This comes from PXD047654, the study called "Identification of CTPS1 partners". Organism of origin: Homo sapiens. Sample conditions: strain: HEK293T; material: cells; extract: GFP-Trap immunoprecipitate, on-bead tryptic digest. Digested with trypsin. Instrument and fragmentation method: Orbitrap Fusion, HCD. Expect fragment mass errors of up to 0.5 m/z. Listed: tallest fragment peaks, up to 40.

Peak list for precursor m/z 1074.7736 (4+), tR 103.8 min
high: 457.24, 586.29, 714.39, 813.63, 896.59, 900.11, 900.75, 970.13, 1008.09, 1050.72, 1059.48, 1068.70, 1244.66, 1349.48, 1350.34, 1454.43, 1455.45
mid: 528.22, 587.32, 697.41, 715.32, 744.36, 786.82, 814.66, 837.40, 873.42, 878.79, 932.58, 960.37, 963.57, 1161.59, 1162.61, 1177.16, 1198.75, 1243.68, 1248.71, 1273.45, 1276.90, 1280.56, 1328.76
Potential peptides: {"EAGLSWKEFLPEGQDIGAFVAEQKVEYTLGEESEAPGQR with an M+1 precursor": "tentative, 55%", "EAGLSWKEFLPEGQDIGAFVAEQ(+0.98)KVEYTLGEESEAPGQR": "speculative, 20%"}
Assigned peaks for the leading candidate: 970.13 = y27+++ | 1059.48 = y10+ | 813.63 = y22+++ | 1454.43 = y27++ | 457.24 = y4+ | 1161.59 = b10+ | 528.22 = y5+ | 873.42 = y8+ | 1273.45 = y12+ | 744.36 = y7+ | 1280.56 = b35+++ | 786.82 = b14++